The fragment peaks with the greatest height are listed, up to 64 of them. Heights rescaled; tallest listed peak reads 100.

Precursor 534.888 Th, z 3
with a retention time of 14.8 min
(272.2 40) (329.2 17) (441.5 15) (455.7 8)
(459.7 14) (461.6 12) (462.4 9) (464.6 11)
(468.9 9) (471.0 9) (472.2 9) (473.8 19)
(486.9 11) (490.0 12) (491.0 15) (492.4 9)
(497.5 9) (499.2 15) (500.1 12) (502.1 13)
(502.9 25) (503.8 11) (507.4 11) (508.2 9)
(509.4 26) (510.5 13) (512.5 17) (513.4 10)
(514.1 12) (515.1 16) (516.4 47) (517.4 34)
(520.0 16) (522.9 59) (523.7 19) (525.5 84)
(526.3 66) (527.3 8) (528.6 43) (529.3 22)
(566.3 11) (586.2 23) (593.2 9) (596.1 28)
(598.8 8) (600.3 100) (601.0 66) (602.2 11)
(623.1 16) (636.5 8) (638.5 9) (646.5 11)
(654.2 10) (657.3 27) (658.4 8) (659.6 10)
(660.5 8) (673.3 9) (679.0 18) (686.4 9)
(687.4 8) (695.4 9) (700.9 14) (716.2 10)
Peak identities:
272.2	b3-H2O
657.3	y8 or y14²⁺
509.4	b10²⁺
586.2	y7
473.8	b9²⁺
329.2	y8²⁺
700.9	y15²⁺
566.3	b12²⁺
638.5	b14²⁺
Peptide candidates:
  DSSTMSHTVAGGGSGDH (prob. 0.85)
  other (prob. 0.15)
Modified residues: none | Calculated mass: 1601.6376 Da | Matched intensity: 15% | Backbone bonds with an ion: 5 of 16 | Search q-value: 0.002 | Precursor neutral mass: 1601.642 Da | Cleavage: one end was not made by the enzyme | Order not shown by the fragments: D1-S2, S3-V9, G13-S14, G15-H17

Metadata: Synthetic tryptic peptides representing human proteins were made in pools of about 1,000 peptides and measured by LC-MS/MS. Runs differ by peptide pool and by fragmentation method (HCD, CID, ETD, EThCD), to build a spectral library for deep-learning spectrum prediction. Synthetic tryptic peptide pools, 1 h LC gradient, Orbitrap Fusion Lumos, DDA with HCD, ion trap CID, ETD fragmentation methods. Experimental condition: run type: standard; material: synthetic tryptic peptide pool. Fragmentation method: CID. Fragment m/z values are accurate only to about 0.5. These are synthetic peptides, not a digest.